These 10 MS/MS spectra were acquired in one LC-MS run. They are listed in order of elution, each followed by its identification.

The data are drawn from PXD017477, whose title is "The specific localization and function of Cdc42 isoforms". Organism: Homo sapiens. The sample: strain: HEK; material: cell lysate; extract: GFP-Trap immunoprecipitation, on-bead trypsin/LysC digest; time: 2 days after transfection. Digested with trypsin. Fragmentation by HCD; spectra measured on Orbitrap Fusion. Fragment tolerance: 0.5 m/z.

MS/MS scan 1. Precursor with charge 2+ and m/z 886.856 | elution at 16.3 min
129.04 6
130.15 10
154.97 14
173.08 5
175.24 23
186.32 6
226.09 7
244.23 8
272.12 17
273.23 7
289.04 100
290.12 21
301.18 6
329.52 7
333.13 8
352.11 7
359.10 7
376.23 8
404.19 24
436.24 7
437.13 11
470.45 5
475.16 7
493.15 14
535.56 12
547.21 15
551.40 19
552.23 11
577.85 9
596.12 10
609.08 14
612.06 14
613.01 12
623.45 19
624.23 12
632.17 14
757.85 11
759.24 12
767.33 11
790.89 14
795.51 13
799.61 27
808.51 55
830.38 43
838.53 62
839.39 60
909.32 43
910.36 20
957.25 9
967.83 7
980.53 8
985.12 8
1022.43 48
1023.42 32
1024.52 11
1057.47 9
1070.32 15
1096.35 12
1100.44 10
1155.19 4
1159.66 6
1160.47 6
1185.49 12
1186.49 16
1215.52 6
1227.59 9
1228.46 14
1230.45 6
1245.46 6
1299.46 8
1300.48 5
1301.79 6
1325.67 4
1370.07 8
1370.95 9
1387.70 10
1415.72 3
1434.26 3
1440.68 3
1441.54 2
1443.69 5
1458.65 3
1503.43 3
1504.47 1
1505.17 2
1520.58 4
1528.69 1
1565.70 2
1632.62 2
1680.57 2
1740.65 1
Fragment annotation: 175.24 (y1+), 244.23 (y2-H2O+), 333.13 (b4+), 376.23 (a5+), 404.19 (b5+), 436.24 (y4+), 475.16 (b6+), 838.53 (y8+), 1022.43 (a11+), 1096.35 (y10+), 1227.59 (y11+), 1440.68 (y14+), 1441.54 (y14+ isotope)
Top candidate: AACSAAAMEEDSEASSSR, 0.90
Taxon: Homo sapiens

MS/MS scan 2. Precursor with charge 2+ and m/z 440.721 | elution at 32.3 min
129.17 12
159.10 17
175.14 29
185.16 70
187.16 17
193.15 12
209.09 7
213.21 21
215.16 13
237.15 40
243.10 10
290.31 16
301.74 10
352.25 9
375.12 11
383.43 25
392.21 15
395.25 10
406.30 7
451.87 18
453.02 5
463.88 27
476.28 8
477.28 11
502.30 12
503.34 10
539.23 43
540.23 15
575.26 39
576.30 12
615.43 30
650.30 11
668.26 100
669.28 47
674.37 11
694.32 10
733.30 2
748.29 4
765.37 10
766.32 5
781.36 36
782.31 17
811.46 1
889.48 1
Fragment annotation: 175.14 (y1+), 185.16 (a2+), 213.21 (b2+), 375.12 (y3-NH3+), 392.21 (y3+), 539.23 (y4+), 540.23 (y4+ isotope), 650.30 (y5-H2O+), 668.26 (y5+), 669.28 (y5+ isotope), 781.36 (y6+), 782.31 (y6+ isotope)
Top candidate: VLEFNCR, 0.90
Taxon: Homo sapiens

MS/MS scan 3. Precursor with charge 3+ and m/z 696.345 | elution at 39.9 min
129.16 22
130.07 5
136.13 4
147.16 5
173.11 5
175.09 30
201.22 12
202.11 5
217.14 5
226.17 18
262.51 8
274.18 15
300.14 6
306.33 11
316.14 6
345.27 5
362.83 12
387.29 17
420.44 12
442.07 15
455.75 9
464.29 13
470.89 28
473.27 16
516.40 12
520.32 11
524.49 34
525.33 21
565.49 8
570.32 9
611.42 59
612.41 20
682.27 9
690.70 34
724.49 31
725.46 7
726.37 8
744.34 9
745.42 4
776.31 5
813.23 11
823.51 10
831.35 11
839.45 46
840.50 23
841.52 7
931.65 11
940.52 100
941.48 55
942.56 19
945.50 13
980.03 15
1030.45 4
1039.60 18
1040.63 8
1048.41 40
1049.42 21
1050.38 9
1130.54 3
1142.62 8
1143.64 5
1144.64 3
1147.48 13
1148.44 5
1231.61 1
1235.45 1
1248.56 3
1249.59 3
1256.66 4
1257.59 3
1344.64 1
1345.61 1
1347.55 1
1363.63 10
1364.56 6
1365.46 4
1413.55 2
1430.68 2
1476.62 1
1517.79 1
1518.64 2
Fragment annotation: 175.09 (y1+), 226.17 (b2+), 274.18 (y2+), 306.33 (y5++), 362.83 (y6++), 387.29 (y3+), 420.44 (y7++), 464.29 (b10-H2O++), 470.89 (y8++), 473.27 (b10++), 520.32 (y9++), 524.49 (y4+ or b11++), 565.49 (b12-H2O++), 570.32 (b6+), 611.42 (y5+), 612.41 (y5+ isotope), 682.27 (b14++), 690.70 (prec-H2O+++), 724.49 (y6+), 725.46 (y6+ isotope), 726.37 (b8-H2O+), 744.34 (b8+), 745.42 (b8+ isotope), 823.51 (y16++), 831.35 (b9+), 839.45 (y7+), 840.50 (y7+ isotope), 931.65 (y18++), 940.52 (y8+), 941.48 (y8+ isotope), 945.50 (b10+), 980.03 (y19++), 1030.45 (b11-H2O+), 1039.60 (y9+), 1040.63 (y9+ isotope), 1048.41 (b11+), 1049.42 (b11+ isotope), 1130.54 (b12-NH3+), 1142.62 (y10+), 1143.64 (y10+ isotope), 1147.48 (b12+), 1148.44 (b12+ isotope), 1248.56 (b13+), 1249.59 (b13+ isotope), 1256.66 (y11+), 1257.59 (y11+ isotope), 1363.63 (b14+), 1364.56 (b14+ isotope), 1430.68 (y13+), 1476.62 (b15+), 1517.79 (y14+)
Top candidate: KPTDGASSSNCVTDISHLVR, 0.90
Taxon: Homo sapiens

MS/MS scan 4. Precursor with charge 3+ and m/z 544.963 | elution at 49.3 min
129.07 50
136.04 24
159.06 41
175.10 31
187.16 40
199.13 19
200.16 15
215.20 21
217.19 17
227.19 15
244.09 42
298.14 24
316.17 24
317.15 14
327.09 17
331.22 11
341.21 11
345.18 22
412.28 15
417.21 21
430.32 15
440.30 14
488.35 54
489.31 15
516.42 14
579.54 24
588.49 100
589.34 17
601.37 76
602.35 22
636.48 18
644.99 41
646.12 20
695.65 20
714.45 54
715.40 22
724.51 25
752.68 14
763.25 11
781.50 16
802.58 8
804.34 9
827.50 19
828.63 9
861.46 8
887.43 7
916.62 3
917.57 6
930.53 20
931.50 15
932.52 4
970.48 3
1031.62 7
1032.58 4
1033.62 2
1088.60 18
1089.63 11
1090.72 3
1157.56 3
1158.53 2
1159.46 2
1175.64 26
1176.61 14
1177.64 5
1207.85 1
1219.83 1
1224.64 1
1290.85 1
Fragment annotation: 129.07 (b2+), 175.10 (y1+), 244.09 (b3+), 327.09 (b4-H2O+), 345.18 (b4+), 417.21 (y3+), 430.32 (y12+++ or a5+), 440.30 (b5-H2O+), 488.35 (y4+), 489.31 (y4+ isotope), 516.42 (y9++), 579.54 (y11-H2O++), 588.49 (y11++), 601.37 (y5+), 644.99 (y12++), 695.65 (y13++), 714.45 (y6+), 715.40 (y6+ isotope), 781.50 (y15++), 827.50 (y7+), 828.63 (y7+ isotope), 930.53 (y8+), 931.50 (y8+ isotope), 1031.62 (y9+), 1088.60 (y10+), 1089.63 (y10+ isotope), 1157.56 (y11-H2O+), 1158.53 (y11-H2O+ isotope), 1175.64 (y11+), 1176.61 (y11+ isotope)
Top candidate: AGDTLSGTCLLIANKR, 0.90
Taxon: Homo sapiens

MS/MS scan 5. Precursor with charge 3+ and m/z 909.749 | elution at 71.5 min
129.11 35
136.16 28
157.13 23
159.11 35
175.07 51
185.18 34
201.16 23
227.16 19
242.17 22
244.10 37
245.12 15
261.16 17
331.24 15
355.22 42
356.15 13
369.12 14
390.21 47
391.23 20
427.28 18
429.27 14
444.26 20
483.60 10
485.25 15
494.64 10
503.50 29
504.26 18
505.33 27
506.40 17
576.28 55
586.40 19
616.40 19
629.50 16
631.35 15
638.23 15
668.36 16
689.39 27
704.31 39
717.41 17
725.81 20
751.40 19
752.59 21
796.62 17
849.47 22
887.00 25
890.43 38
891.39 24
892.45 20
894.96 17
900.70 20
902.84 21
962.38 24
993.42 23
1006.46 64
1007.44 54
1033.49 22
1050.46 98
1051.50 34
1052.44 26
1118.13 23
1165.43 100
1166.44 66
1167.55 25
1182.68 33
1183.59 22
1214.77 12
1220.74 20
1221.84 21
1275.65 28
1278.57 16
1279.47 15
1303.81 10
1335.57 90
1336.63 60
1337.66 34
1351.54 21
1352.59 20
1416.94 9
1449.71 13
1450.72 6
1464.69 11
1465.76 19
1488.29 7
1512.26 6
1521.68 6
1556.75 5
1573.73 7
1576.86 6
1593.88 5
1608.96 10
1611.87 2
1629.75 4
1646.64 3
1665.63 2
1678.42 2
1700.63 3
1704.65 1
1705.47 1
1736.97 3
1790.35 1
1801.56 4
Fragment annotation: 157.13 (a2+ or y1-H2O+), 159.11 (imm(W)), 175.07 (y1+), 185.18 (b2+), 390.21 (y3+), 505.33 (y4+), 576.28 (y5+), 668.36 (y12++), 689.39 (b6+), 704.31 (y6+), 725.81 (b14++), 890.43 (y7+), 962.38 (y18++), 993.42 (y8+), 1006.46 (b9+), 1033.49 (y9-NH3+), 1050.46 (y9+), 1051.50 (y9+ isotope), 1165.43 (y10+), 1166.44 (y10+ isotope), 1214.77 (y22++), 1278.57 (y11+), 1279.47 (y11+ isotope), 1335.57 (y12+), 1336.63 (y12+ isotope), 1449.71 (b14+), 1450.72 (b14+ isotope), 1521.68 (y14+)
Top candidate: AIDKNFDSDISSVGIDGCWQADSQR, 0.90
Taxon: Homo sapiens

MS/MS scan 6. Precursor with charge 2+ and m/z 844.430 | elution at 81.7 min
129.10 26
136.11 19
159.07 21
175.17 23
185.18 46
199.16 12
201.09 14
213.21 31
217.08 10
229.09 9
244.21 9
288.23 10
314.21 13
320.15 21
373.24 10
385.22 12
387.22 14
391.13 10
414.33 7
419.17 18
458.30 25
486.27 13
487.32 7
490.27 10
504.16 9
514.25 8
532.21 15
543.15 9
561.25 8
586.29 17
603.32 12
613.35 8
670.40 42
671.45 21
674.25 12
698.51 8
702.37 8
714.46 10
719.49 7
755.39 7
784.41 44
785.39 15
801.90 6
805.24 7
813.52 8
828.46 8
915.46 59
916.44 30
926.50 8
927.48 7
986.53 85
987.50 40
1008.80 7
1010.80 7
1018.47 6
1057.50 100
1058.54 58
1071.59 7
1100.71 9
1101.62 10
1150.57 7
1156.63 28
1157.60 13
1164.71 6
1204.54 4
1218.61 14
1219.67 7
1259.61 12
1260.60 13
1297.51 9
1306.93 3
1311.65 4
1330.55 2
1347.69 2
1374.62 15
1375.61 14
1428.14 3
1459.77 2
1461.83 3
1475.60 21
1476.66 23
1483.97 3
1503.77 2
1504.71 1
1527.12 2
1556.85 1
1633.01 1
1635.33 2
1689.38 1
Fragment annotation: 175.17 (y1+), 185.18 (a2+), 213.21 (b2+), 288.23 (y2+), 314.21 (b3+), 387.22 (y3+), 458.30 (y4+), 504.16 (a5+), 514.25 (b5-H2O+), 532.21 (b5+), 603.32 (a6+), 613.35 (b6-H2O+), 670.40 (y6+), 671.45 (y6+ isotope), 674.25 (a7+), 702.37 (b7+), 755.39 (b8-H2O+), 784.41 (y7+), 785.39 (y7+ isotope), 915.46 (y8+), 916.44 (y8+ isotope), 986.53 (y9+), 987.50 (y9+ isotope), 1018.47 (b10+), 1057.50 (y10+), 1058.54 (y10+ isotope), 1156.63 (y11+), 1157.60 (y11+ isotope), 1259.61 (y12+), 1374.62 (y13+), 1375.61 (y13+ isotope), 1475.60 (y14+), 1476.66 (y14+ isotope)
Top candidate: LVTDCVAAMNPDAVLR, 0.90
Taxon: Homo sapiens

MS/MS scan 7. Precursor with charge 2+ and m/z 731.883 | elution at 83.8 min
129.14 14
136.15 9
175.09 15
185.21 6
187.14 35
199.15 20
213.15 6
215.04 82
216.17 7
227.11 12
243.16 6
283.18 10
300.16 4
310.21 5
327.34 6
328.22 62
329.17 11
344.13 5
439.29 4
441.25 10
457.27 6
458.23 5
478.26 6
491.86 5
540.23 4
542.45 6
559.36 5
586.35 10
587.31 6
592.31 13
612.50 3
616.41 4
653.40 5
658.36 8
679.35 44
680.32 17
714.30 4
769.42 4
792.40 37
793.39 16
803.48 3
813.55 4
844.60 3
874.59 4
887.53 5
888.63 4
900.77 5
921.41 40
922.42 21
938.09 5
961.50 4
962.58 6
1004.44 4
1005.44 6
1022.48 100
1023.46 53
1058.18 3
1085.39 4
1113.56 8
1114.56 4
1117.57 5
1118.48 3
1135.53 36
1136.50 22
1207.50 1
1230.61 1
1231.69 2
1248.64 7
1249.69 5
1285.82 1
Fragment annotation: 175.09 (y1+), 187.14 (a2+), 215.04 (b2+), 300.16 (a3+), 310.21 (b3-H2O+), 328.22 (b3+), 441.25 (b4+), 478.26 (y4+), 592.31 (y5+), 653.40 (b6-H2O+), 679.35 (y6+), 680.32 (y6+ isotope), 792.40 (y7+), 793.39 (y7+ isotope), 921.41 (y8+), 922.42 (y8+ isotope), 1004.44 (y9-H2O+), 1005.44 (y9-NH3+), 1022.48 (y9+), 1023.46 (y9+ isotope), 1117.57 (y10-H2O+), 1135.53 (y10+), 1136.50 (y10+ isotope), 1230.61 (y11-H2O+), 1231.69 (y11-NH3+), 1248.64 (y11+), 1249.69 (y11+ isotope)
Top candidate: DVLLTELSNCTVR, 0.90
Taxon: Homo sapiens

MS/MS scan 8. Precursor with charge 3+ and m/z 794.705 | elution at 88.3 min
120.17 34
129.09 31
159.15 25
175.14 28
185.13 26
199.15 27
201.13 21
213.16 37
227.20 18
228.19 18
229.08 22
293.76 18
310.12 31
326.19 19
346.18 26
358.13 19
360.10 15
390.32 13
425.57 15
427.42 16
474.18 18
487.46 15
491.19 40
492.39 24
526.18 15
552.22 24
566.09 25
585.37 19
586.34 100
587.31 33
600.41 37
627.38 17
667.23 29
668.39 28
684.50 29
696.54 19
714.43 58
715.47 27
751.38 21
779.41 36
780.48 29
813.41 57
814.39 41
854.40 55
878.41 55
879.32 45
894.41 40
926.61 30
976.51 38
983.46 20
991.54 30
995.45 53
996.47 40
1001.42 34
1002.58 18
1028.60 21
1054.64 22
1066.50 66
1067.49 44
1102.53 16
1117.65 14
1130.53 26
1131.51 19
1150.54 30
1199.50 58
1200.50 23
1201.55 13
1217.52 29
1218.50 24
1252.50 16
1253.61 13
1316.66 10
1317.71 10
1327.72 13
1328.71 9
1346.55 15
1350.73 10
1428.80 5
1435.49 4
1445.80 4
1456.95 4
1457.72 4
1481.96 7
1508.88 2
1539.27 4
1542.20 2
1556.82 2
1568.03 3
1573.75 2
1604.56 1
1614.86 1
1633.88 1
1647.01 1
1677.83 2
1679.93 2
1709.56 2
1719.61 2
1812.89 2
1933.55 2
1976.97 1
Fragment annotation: 120.17 (imm(F)), 129.09 (y1-H2O+), 310.12 (y2+), 552.22 (y4+), 566.09 (b4+ or b9++), 600.41 (b10-H2O++), 667.23 (y5+), 751.38 (b6+), 854.40 (b7+), 894.41 (y7+), 983.46 (b8-H2O+), 995.45 (y8+), 996.47 (y8+ isotope), 1001.42 (b8+), 1002.58 (b8+ isotope), 1066.50 (y9+), 1067.49 (y9+ isotope), 1130.53 (b9+), 1131.51 (b9+ isotope), 1199.50 (b10-H2O+), 1200.50 (b10-H2O+ isotope), 1217.52 (b10+), 1218.50 (b10+ isotope), 1252.50 (y11+), 1253.61 (y11+ isotope), 1316.66 (b11+), 1317.71 (b11+ isotope)
Top candidate: FDRFNACFESVATNIDEIYK, 0.90
Taxon: Homo sapiens

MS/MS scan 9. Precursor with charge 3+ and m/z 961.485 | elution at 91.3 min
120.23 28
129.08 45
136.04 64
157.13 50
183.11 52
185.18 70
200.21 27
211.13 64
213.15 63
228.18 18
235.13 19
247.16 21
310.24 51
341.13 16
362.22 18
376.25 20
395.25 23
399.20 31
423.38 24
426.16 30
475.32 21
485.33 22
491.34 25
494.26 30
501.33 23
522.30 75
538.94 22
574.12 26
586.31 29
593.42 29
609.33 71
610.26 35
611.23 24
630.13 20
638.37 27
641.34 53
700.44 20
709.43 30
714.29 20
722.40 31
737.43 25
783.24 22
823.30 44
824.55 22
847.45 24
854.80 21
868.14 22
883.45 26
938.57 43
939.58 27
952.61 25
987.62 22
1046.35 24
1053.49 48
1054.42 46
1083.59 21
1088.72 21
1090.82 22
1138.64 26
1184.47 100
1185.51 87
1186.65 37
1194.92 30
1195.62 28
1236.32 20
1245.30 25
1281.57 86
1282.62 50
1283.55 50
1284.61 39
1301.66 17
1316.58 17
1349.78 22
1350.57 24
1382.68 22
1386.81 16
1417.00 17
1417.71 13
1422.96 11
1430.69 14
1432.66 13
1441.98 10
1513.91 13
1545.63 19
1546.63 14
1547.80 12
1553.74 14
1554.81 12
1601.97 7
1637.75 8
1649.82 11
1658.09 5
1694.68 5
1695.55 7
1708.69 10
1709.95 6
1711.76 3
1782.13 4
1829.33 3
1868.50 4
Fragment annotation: 120.23 (imm(F)), 157.13 (a2+ or y1-H2O+), 185.18 (b2+), 213.15 (y3++), 395.25 (b4+), 494.26 (b5+), 609.33 (b12++), 641.34 (y11++), 868.14 (y24+++), 883.45 (y7+), 1083.59 (y9+ or b11-H2O+), 1138.64 (y21++), 1184.47 (y10+), 1185.51 (y10+ isotope), 1194.92 (y22++), 1281.57 (y11+), 1282.62 (y11+ isotope), 1349.78 (y25++), 1382.68 (y12+), 1386.81 (b14+), 1553.74 (y14+), 1554.81 (y14+ isotope), 1601.97 (b16+)
Top candidate: AIPLVLVSGNHDIGNTPTAETVEEFCR, 0.90
Taxon: Homo sapiens

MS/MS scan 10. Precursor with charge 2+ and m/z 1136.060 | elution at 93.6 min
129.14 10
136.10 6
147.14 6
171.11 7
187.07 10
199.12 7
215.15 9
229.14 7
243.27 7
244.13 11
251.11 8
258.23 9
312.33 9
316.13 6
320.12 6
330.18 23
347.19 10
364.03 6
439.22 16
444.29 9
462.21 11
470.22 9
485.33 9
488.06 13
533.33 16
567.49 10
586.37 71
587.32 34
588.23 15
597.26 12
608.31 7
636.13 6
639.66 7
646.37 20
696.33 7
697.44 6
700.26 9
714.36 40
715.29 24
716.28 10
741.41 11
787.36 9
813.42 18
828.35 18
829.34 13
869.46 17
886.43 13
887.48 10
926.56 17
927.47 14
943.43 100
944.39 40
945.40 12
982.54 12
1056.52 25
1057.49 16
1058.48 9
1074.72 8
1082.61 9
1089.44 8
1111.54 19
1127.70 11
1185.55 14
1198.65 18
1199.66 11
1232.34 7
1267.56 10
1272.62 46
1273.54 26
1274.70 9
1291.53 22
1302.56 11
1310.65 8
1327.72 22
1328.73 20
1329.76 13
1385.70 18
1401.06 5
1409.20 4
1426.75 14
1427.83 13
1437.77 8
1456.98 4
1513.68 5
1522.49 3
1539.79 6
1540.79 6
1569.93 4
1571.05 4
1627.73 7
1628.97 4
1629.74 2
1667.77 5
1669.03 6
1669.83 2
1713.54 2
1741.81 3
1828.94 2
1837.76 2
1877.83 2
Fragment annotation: 129.14 (y1-H2O+), 147.14 (y1+), 187.07 (a2+), 215.15 (b2+), 244.13 (y2+), 330.18 (b3+), 347.19 (y3+), 444.29 (y4-H2O+), 462.21 (y4+), 533.33 (y5+), 646.37 (y6+), 741.41 (b7-NH3+), 828.35 (y8-H2O+), 869.46 (b8-NH3+), 886.43 (b8+), 943.43 (y9+), 944.39 (y9+ isotope), 982.54 (b9-NH3+), 1056.52 (y10+), 1057.49 (y10+ isotope), 1185.55 (y11+), 1198.65 (b11-NH3+), 1199.66 (b11-NH3+ isotope), 1272.62 (y12+), 1273.54 (y12+ isotope), 1310.65 (b12-H2O+), 1385.70 (y13+), 1513.68 (y14+), 1627.73 (y15+), 1741.81 (y16+), 1828.94 (y17+)
Top candidate: TLDLSNNQLSEIPAELADCPK, 0.90
Taxon: Homo sapiens